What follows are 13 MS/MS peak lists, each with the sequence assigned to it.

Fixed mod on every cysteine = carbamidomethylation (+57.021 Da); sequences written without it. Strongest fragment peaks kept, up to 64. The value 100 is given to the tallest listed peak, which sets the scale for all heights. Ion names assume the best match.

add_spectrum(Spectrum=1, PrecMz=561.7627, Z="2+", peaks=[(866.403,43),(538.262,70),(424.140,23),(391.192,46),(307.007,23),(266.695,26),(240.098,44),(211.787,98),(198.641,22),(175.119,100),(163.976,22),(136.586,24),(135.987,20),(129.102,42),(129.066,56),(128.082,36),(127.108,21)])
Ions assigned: 175.119 -> y1 | 240.098 -> b2-17 | 391.192 -> y3 | 538.262 -> y4 | 866.403 -> y7
Top hit: QQDNVFSER
Confidence: very strong
Not ruled out: none in contention
Chemical formula: C46H71N15O18
From protein: CREA signal peptide protein (H16_B1237, Q0K1U7)
Measured neutral mass: 1121.511 Da

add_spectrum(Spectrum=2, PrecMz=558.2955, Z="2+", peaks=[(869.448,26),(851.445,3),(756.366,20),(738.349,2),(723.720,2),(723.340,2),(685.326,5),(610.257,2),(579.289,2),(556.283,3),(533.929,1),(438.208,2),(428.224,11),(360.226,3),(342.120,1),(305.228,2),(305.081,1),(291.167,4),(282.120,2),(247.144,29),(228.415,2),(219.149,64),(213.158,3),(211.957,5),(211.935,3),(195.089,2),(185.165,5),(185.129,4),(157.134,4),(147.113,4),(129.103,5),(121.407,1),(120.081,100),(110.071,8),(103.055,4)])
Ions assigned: 110.071 -> immonium H | 120.081 -> immonium F | 129.103 -> y1-18 | 147.113 -> y1 | 157.134 -> internal IA-28 | 185.129 -> internal IA | 185.165 -> internal VI-28 | 195.089 -> internal HG | 213.158 -> internal VI | 219.149 -> a2 | 247.144 -> b2 | 282.120 -> internal HGS | 291.167 -> y3 | 360.226 -> b3 | 428.224 -> y4 | 556.283 -> y5 | 685.326 -> y6 | 738.349 -> y7-18 | 756.366 -> y7 | 851.445 -> y8-18 | 869.448 -> y8
Top hit: FVIAEQHGSK
Confidence: very strong
Not ruled out: none in contention
Chemical formula: C50H78N14O15
From protein: fructose-bisphosphatase (PHG027, Q7WXT9)
Measured neutral mass: 1114.576 Da

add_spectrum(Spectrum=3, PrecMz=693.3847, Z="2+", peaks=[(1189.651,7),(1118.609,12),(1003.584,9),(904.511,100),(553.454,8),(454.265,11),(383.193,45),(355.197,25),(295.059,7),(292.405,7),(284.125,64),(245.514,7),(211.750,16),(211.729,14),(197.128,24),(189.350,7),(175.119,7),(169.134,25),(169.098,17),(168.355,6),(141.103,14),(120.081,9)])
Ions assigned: 120.081 -> immonium F | 141.103 -> internal PA-28 | 169.098 -> internal PA | 169.134 -> a2 | 175.119 -> y1 | 197.128 -> b2 | 284.125 -> internal PAD | 355.197 -> a4 | 383.193 -> b4 | 904.511 -> y7 | 1003.584 -> y8 | 1118.609 -> y9 | 1189.651 -> y10
Top hit: VPADVPVLFLCR
Confidence: strong
Not ruled out: none in contention
Chemical formula: C64H104N16O16S
From protein: Rhodanese-like domain-containing protein (H16_A2336, Q0K989)
Measured neutral mass: 1384.755 Da

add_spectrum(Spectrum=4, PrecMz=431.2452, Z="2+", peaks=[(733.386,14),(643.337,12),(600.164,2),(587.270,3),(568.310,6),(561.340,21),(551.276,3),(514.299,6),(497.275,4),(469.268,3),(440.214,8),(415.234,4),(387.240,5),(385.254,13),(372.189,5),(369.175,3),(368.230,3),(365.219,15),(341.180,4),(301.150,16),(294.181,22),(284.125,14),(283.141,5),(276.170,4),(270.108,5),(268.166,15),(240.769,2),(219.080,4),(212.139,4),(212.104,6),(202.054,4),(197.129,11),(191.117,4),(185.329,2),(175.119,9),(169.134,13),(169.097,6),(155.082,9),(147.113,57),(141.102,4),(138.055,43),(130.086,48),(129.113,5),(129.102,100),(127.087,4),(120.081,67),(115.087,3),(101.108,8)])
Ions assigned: 101.108 -> a1 | 120.081 -> immonium F | 129.102 -> y1-18 | 130.086 -> y1-17 | 147.113 -> y1 | 169.097 -> b2-17 | 169.134 -> internal PV-28 | 197.129 -> internal PV | 268.166 -> internal PVA | 270.108 -> internal GDP | 276.170 -> y2-18 | 283.141 -> b3-18 | 284.125 -> b3-17 | 294.181 -> y2 | 301.150 -> b3 | 365.219 -> y3 | 369.175 -> internal GDPV | 415.234 -> internal PVAF | 497.275 -> b5 | 551.276 -> b6-17 | 561.340 -> y5 | 568.310 -> b6 | 733.386 -> y7
Top hit: KGDPVAFK
Confidence: very strong
Not ruled out: none in contention
Chemical formula: C40H64N10O11
From protein: Acetyl-CoA acetyltransferase (phaA, P14611)
Measured neutral mass: 860.476 Da

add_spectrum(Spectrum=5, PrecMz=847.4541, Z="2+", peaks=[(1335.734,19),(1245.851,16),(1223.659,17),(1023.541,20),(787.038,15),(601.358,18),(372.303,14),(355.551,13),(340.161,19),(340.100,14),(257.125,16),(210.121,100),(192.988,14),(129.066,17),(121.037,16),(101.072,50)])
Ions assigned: 101.072 -> a2 | 129.066 -> b2 | 257.125 -> b3 | 340.161 -> b4-18 | 1023.541 -> y9 | 1223.659 -> y11
Top hit: AGQTLSISDTEFALLK
Confidence: strong
Not ruled out: none in contention
Chemical formula: C75H124N18O26
From protein: Response regulator (H16_A0586, Q0KE37)
Measured neutral mass: 1692.894 Da

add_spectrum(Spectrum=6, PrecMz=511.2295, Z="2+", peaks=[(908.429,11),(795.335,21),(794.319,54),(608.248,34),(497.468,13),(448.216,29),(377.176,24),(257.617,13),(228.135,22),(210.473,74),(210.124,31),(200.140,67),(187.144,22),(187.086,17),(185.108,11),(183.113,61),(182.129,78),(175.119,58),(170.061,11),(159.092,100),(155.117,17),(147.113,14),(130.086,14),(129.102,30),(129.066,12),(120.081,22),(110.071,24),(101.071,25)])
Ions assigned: 101.071 -> a1 | 159.092 -> immonium W | 175.119 -> y1 | 200.140 -> a2 | 210.124 -> b2-18 | 228.135 -> b2 | 377.176 -> y3 | 448.216 -> y4 | 608.248 -> y5 | 794.319 -> y6
Top hit: QVWCASDR
Confidence: very strong
Not ruled out: none in contention
Chemical formula: C42H64N14O14S
From protein: Thiol:disulfide interchange protein (H16_A3331, Q0K6H1)
Measured neutral mass: 1020.444 Da

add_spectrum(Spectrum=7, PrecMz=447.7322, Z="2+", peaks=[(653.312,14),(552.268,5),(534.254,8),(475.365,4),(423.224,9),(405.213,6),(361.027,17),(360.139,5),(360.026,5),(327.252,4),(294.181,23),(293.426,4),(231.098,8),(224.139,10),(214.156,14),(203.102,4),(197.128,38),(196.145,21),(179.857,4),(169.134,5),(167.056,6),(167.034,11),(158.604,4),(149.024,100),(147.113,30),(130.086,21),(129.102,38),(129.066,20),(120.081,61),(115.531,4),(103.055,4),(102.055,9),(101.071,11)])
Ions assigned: 101.071 -> a1 | 102.055 -> immonium E | 120.081 -> immonium F | 129.102 -> y1-18 | 130.086 -> y1-17 | 147.113 -> y1 | 214.156 -> a2 | 224.139 -> b2-18 | 294.181 -> y2 | 360.139 -> internal TEE | 405.213 -> y3-18 | 423.224 -> y3 | 534.254 -> y4-18 | 552.268 -> y4 | 653.312 -> y5
Top hit: QITEEFK
Confidence: very strong
Not ruled out: none in contention
Chemical formula: C40H63N9O14
From protein: ABC transporter substrate-binding protein (ttg2D, Q0K680)
Measured neutral mass: 893.450 Da

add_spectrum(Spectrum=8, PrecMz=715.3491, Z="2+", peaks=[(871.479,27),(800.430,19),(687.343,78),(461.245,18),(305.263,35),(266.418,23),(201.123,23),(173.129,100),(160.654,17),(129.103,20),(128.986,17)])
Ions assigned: 173.129 -> a2 | 201.123 -> b2 | 461.245 -> y4 | 687.343 -> y6 | 800.430 -> y7 | 871.479 -> y8
Top hit: TVNDEALPESAQR
Confidence: strong
Not ruled out: none in contention
Chemical formula: C58H96N18O24
From protein: Uncharacterized conserved protein containing prolyl-tRNA synthetase domain (H16_A0187, Q0KF82)
Measured neutral mass: 1428.684 Da

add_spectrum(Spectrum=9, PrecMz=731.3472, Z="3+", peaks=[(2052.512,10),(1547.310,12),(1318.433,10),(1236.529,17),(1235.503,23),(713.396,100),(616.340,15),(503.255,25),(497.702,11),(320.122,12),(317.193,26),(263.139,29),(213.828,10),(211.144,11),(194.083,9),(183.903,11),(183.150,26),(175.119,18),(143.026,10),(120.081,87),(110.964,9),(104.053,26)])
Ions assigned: 104.053 -> immonium M | 120.081 -> immonium F | 175.119 -> y1 | 183.150 -> internal LP-28 | 211.144 -> internal LP | 317.193 -> y3 | 320.122 -> b3 | 503.255 -> y5 | 616.340 -> y6 | 713.396 -> y7 | 1235.503 -> b11
Top hit: DGFASLREDEDMLPLADAAR
Confidence: strong
Not ruled out: none in contention
Chemical formula: C92H146N26O34S
From protein: DNA topoisomerase (topB, Q0K5G1)
Measured neutral mass: 2191.020 Da

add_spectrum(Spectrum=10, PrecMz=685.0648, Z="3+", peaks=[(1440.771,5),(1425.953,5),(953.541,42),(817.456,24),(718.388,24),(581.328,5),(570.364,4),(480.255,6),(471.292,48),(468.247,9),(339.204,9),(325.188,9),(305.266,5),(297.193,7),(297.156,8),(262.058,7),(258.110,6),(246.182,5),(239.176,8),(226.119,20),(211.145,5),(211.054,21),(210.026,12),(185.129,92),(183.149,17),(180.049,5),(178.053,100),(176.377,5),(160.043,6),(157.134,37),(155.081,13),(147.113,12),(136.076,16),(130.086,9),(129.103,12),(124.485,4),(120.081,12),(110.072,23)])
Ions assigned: 110.072 -> immonium H | 129.103 -> y1-18 | 130.086 -> y1-17 | 147.113 -> y1 | 155.081 -> internal PG | 157.134 -> a2 | 183.149 -> internal PI-28 | 185.129 -> b2 | 211.145 -> internal PI | 226.119 -> internal PGA | 246.182 -> y2 | 258.110 -> internal QE | 297.156 -> internal PGAA | 325.188 -> internal VPGA | 339.204 -> internal PIQ | 468.247 -> internal PIQE | 471.292 -> y5 | 570.364 -> y6 | 581.328 -> internal PIQEL | 718.388 -> internal PIQELH | 953.541 -> y11
Top hit: LAVPIQELHVPGAASVPGAVK
Confidence: strong
Not ruled out: none in contention
Chemical formula: C94H157N25O26
From protein: Small-conductance mechanosensitive channel (mscS5, Q0JY24)
Measured neutral mass: 2052.173 Da

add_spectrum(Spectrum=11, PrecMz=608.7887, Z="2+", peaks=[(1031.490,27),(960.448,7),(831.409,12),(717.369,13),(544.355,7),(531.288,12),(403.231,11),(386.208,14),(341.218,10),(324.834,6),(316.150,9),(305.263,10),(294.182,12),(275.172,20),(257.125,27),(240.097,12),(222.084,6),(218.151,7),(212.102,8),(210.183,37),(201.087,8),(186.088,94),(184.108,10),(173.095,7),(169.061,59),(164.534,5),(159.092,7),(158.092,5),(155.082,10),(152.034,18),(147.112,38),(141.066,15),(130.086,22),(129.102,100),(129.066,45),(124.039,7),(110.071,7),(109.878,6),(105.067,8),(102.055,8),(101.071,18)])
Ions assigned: 101.071 -> immonium Q | 102.055 -> immonium E | 129.066 -> internal GA | 129.102 -> y1-18 | 130.086 -> y1-17 | 147.112 -> y1 | 158.092 -> a2 | 159.092 -> immonium W | 169.061 -> b2-17 | 186.088 -> b2 | 201.087 -> internal AE | 218.151 -> y2 | 240.097 -> b3-17 | 257.125 -> b3 | 275.172 -> y3 | 386.208 -> y4-17 | 403.231 -> y4 | 531.288 -> y5 | 717.369 -> y6 | 831.409 -> y7 | 960.448 -> y8 | 1031.490 -> y9
Top hit: GQAENWQQGAK
Confidence: very strong
Not ruled out: none in contention
Chemical formula: C51H77N17O18
From protein: DUF2059 domain-containing protein (H16_A0790, Q0KDI4)
Measured neutral mass: 1215.563 Da

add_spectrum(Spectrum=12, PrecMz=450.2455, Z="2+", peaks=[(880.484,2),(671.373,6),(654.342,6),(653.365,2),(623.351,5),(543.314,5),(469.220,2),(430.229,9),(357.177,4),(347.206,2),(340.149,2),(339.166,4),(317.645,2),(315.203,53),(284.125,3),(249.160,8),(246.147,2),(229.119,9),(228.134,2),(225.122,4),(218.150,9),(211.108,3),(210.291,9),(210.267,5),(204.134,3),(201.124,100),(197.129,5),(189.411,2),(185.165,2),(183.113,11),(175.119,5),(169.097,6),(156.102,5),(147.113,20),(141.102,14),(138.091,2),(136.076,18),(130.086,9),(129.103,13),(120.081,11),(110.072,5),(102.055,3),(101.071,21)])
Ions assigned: 101.071 -> immonium Q | 129.103 -> y1-18 | 130.086 -> y1-17 | 141.102 -> internal PA-28 | 147.113 -> y1 | 169.097 -> internal PA | 201.124 -> a2 | 211.108 -> b2-18 | 218.150 -> y2 | 229.119 -> b2 | 284.125 -> internal DPA | 315.203 -> y3 | 339.166 -> b3-18 | 340.149 -> b3-17 | 357.177 -> b3 | 430.229 -> y4 | 543.314 -> y5 | 653.365 -> y6-18 | 654.342 -> y6-17 | 671.373 -> y6
Top hit: DLQLDPAK
Confidence: very strong
Not ruled out: none in contention
Chemical formula: C39H66N10O14
Measured neutral mass: 898.476 Da

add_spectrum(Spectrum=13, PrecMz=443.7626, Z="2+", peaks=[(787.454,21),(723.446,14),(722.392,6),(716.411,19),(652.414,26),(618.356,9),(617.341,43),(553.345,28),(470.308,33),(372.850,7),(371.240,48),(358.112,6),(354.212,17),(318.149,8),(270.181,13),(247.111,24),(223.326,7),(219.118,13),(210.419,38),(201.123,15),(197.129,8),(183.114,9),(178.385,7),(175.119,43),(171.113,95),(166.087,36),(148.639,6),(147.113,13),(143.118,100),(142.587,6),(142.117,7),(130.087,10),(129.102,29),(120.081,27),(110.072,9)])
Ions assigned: 143.118 -> a2 | 171.113 -> b2 | 175.119 -> y1 | 197.129 -> internal VP | 219.118 -> internal VM(ox)-28 | 247.111 -> internal VM(ox) | 270.181 -> b3 | 318.149 -> internal AVM(ox) | 354.212 -> y3-17 | 371.240 -> y3 | 470.308 -> y4 | 553.345 -> y5-64 | 617.341 -> y5 | 652.414 -> y6-64 | 716.411 -> y6 | 723.446 -> y7-64 | 787.454 -> y7
Top hit: VAVM(ox)VPVR
Confidence: very strong
Not ruled out: none in contention
Chemical formula: C39H71N11O10S
From protein: Flp pilus assembly protein CpaB (cpaB3, Q0KCZ7)
Measured neutral mass: 885.511 Da

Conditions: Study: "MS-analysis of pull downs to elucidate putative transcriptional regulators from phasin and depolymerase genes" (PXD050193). This sample is of Cupriavidus necator H16 origin. Biotinylated promoter DNA on streptavidin magnetic beads pulled down proteins from French-press lysates. Eluates were separated by SDS-PAGE, then in-gel reduced, alkylated and trypsin-digested, and desalted on C18 StageTips. Analysis used a 50 cm C18 nanoLC column on a Q Exactive HF, DDA top10 HCD. Digested with trypsin. The mass spectrometer was Q Exactive HF. Charge deconvolution was applied to those fragments whose charge was readable.